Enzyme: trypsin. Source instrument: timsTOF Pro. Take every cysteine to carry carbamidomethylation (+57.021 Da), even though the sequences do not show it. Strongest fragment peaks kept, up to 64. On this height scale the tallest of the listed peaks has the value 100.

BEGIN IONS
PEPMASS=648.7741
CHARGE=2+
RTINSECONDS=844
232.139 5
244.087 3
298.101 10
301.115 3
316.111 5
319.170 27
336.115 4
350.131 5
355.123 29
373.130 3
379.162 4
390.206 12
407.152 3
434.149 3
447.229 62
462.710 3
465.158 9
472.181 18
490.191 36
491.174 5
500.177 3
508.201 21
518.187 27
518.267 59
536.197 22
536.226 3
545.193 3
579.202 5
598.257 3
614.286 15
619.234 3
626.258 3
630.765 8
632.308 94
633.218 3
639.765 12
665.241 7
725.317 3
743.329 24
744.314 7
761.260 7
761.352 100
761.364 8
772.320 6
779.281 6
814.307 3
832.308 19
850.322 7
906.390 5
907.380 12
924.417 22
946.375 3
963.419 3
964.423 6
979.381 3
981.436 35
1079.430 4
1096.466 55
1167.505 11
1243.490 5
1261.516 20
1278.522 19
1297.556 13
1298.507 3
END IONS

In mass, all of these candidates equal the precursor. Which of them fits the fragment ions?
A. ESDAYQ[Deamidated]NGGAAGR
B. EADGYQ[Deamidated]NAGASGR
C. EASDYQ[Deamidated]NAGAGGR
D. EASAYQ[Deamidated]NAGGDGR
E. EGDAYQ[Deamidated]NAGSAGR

B, namely EADGYQ[Deamidated]NAGASGR. The b and y ions that match come to 2 for A, 18 for B, 3 for C, 3 for D and 14 for E.

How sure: 0.99
Assigned peaks: 232.139 y2; 319.170 y3; 390.206 y4; 447.229 y5; 518.267 y6; 632.308 y7; 761.352 y8; 924.417 y9; 462.710 y9++; 981.436 y10; 1096.466 y11; 1167.505 y12; 316.111 b3; 373.130 b4; 536.197 b5; 665.241 b6; 779.281 b7; 850.322 b8; 743.329 y8-H2O; 744.314 y8-NH3; 906.390 y9-H2O; 907.380 y9-NH3; 963.419 y10-H2O; 964.423 y10-NH3; 1079.430 y11-NH3; 298.101 b3-H2O; 355.123 b4-H2O; 518.187 b5-H2O; 761.260 b7-H2O; 832.308 b8-H2O; 508.201 a5; 639.765 precursor-H2O++; 336.115 internal DGY; 350.131 internal GYQ[Deamidated]; 407.152 internal YQ[Deamidated]N; 465.158 internal DGYQ[Deamidated]